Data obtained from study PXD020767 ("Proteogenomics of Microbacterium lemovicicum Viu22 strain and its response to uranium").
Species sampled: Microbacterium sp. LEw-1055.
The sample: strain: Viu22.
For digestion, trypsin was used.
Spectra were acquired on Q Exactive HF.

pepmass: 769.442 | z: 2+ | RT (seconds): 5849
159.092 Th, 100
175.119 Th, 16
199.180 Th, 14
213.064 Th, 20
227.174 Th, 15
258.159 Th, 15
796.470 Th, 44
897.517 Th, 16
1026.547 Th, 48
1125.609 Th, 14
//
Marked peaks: 175.119: y1 +R | 796.470: y7 | 897.517: y8 +T | 1026.547: y9 +E | 1125.609: y10 +V | 227.174: b2 +IL | 199.180: a2 | 159.092: immonium W
Putative peptide: ILWVETPSNPLLR
Match probability: 0.99
Share of listed intensity explained: 88%
Bonds covered: 6 of 12
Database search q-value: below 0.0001
Residues whose order the peaks leave open: P7-L12